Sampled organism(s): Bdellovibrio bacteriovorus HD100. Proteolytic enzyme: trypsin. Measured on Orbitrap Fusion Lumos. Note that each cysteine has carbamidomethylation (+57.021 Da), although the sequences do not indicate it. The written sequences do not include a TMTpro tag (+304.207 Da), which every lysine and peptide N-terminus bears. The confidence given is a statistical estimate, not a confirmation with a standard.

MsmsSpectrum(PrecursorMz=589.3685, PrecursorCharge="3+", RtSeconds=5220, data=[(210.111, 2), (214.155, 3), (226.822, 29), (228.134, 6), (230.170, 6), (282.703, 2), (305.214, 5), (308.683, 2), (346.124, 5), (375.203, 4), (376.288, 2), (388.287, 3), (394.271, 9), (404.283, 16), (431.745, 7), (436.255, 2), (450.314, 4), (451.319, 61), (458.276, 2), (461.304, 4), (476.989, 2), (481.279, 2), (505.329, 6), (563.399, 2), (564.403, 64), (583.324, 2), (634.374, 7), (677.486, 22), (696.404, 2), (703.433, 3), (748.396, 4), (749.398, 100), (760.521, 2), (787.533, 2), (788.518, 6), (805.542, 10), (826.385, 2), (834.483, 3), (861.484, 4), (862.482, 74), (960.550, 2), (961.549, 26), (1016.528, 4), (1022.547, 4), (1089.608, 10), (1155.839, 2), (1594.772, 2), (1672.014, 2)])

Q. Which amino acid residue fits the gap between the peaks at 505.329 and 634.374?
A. gap=129.045; residue=glutamate (E); residue mass=129.043

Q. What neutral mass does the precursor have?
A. The neutral mass is 1765.084 Da, from (m/z − 1.00728) × 3.

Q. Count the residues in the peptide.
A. A total of 10 residues.

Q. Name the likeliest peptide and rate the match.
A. VTEDLVQILK - 99%

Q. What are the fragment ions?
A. 228.134: internal VQ; 282.703: y2²⁺; 305.214: tag ion; 346.124: internal TED; 376.288: a1; 404.283: b1; 451.319: y1; 505.329: b2; 564.403: y2; 634.374: b3; 677.486: y3; 749.398: b4; 787.533: y4-H2O; 788.518: y4-NH3; 805.542: y4; 834.483: a5; 862.482: b5; 961.549: b6; 1089.608: b7